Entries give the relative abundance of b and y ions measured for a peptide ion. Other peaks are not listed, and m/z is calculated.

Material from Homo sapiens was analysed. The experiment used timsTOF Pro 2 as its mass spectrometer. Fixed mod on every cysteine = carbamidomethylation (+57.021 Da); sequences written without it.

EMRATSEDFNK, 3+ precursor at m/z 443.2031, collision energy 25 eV
(261.16 50) y2
(408.22 62) y3
(488.23 78) b4
(523.25 100) y4
(534.26 74) y9++
(589.28 33) b5
(652.29 43) y5
(676.31 88) b6
(739.33 77) y6

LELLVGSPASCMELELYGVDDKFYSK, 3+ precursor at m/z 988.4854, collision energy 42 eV
(243.13 28) b2
(356.22 100) b3
(397.21 18) y3
(469.30 78) b4
(544.28 15) y4
(568.37 38) b5
(625.39 23) b6
(667.83 28) y11++
(672.37 16) y5
(712.42 7) b7
(787.40 11) y6
(880.51 14) b9
(902.43 19) y7
(1058.52 19) y9
(1077.99 15) y18++
(1126.52 47) y19++
(1127.58 2) b11
(1170.03 19) y20++
(1198.54 55) y21++
(1221.58 12) y10
(1248.08 61) y22++
(1304.62 10) y23++
(1334.66 7) y11
(1361.16 19) y24++

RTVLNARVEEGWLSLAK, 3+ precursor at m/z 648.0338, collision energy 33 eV
(520.30 6) b9++
(531.35 38) y5
(613.34 70) b11++
(706.38 100) b12++
(762.92 50) b13++
(774.45 25) y7
(806.43 87) b14++
(862.98 54) b15++
(898.49 55) b16++
(903.49 55) y8
(1131.60 21) y10

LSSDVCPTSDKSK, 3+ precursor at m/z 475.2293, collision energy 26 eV
(461.72 77) y8++
(477.27 44) y4
(502.25 45) b5
(511.25 91) y9++
(564.30 85) y5
(612.28 100) y11++
(655.80 73) y12++
(665.35 52) y6
(762.40 66) y7
(922.43 44) y8
(1136.53 34) y10

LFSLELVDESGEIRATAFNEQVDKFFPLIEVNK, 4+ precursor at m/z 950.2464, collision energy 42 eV
(261.16 36) y2
(261.16 52) b2
(348.19 94) b3
(360.22 46) y3
(461.28 36) b4
(590.32 100) b5
(617.86 99) y10++
(703.40 50) b6
(715.43 41) y6
(802.47 58) b7
(812.49 36) y7
(880.96 67) b16++
(916.48 56) b17++
(917.50 47) b8
(959.56 44) y8
(1019.54 45) y17++
(1046.54 53) b9
(1047.03 7) b19++
(1106.62 60) y9
(1133.57 44) b10
(1225.12 71) b22++
(1319.64 13) b12
(1542.27 17) b27++

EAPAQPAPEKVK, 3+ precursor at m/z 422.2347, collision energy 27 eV
(246.18 22) y2
(298.14 21) b3
(300.69 43) y5++
(369.18 16) b4
(374.28 11) y3
(384.73 29) y7++
(497.24 16) b5
(503.32 17) y4
(600.37 100) y5
(671.41 22) y6
(768.46 66) y7
(967.56 7) y9

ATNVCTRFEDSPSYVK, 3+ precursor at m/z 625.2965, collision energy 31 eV
(287.14 26) b3
(386.20 18) b4
(409.24 9) y3
(536.25 3) y9++
(546.23 18) b5
(593.33 22) y5
(597.76 14) b10++
(614.30 22) y10++
(641.28 38) b11++
(647.28 21) b6
(664.83 63) y11++
(680.36 36) y6
(689.81 33) b12++
(744.84 100) y12++
(794.38 56) y13++
(795.39 48) y7
(814.85 27) b14++
(851.40 61) y14++
(901.92 19) y15++
(924.43 5) y8
(1071.50 29) y9

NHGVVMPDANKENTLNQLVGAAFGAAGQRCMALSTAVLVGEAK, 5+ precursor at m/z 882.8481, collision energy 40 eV
(404.21 37) y4
(461.22 71) b9++
(503.28 20) y5
(507.27 29) b5
(616.37 17) y6
(638.31 100) b6
(715.43 16) y7
(754.35 44) b14++
(786.47 19) y8
(803.43 45) y15++
(850.39 40) b8
(867.46 40) y16++
(867.92 39) b16++
(887.52 26) y9
(895.97 47) y17++
(921.42 19) b9
(931.48 39) y18++
(931.94 41) b17++
(967.00 20) y19++
(974.55 35) y10
(988.49 52) b18++
(995.51 63) y20++
(1035.47 40) b10
(1038.02 44) b19++
(1069.05 38) y21++
(1087.64 27) y11
(1102.05 41) b21++
(1104.57 36) y22++
(1137.57 34) b22++
(1140.09 46) y23++
(1168.60 5) y24++
(1218.13 34) y25++
(1274.67 57) y26++
(1502.79 29) y30++
(1507.70 4) b14

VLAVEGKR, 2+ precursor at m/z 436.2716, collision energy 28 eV
(213.16 40) b2
(284.20 30) b3
(360.24 24) y3
(383.27 32) b4
(588.35 37) y5
(659.38 100) y6
(772.47 27) y7

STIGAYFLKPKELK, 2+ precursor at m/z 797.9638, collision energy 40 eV
(359.19 48) b4
(389.24 100) y3
(430.23 23) b5
(517.33 24) y4
(593.29 43) b6
(614.39 66) y5
(740.36 24) b7
(742.48 76) y6
(855.57 55) y7
(981.54 12) b9
(1002.63 26) y8
(1078.59 47) b10
(1165.70 42) y9
(1236.74 42) y10
(1293.76 6) y11
(1335.73 65) b12

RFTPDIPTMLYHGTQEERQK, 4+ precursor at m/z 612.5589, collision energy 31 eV
(275.17 43) y2
(405.22 38) b3
(409.21 56) y6++
(414.22 9) b7++
(431.27 39) y3
(556.78 48) y9++
(560.32 26) y4
(617.30 100) b5
(638.31 49) y10++
(668.34 47) b11++
(689.36 18) y5
(694.85 45) y11++
(730.39 23) b6
(760.37 24) y12++
(810.89 28) y13++
(815.91 34) b14++
(859.42 67) y14++
(928.49 19) b8
(975.49 32) y8
(1112.54 7) y9
(1275.61 23) y10

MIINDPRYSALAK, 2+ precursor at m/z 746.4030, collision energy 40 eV
(245.13 41) b2
(402.27 34) y4
(472.26 41) b4
(587.29 53) b5
(652.37 45) y6
(840.44 25) b7
(905.52 100) y8
(1003.50 32) b8
(1020.55 61) y9
(1134.59 13) y10
(1161.57 66) b10
(1247.67 53) y11
(1274.66 17) b11
(1345.69 44) b12

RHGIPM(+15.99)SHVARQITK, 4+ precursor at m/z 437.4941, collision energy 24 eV
(248.16 50) y2
(294.17 59) b2
(351.19 100) b3
(354.68 76) b6++
(408.26 77) y7++
(464.27 88) b4
(520.30 36) y9++
(593.82 59) y10++
(642.35 88) y11++
(645.40 79) y5
(716.44 46) y6
(815.51 34) y7
(952.57 23) y8
(1039.60 31) y9

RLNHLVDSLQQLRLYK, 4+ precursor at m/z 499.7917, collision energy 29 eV
(261.15 37) b4++
(310.18 48) y2
(317.69 8) b5++
(367.23 45) b6++
(384.24 100) b3
(424.74 16) b7++
(468.26 46) b8++
(474.78 16) y7++
(521.29 79) b4
(524.80 30) b9++
(531.33 46) y8++
(574.84 21) y9++
(579.36 15) y4
(588.83 19) b10++
(632.36 18) y10++
(634.38 30) b5
(681.89 9) y11++
(692.45 21) y5
(733.45 11) b6
(738.43 14) y12++
(787.45 10) b13++
(820.50 29) y6
(843.99 39) b14++
(848.47 27) b7
(925.52 23) b15++
(935.51 14) b8
(948.56 19) y7
(1061.65 16) y8
(1148.68 5) y9
(1263.71 8) y10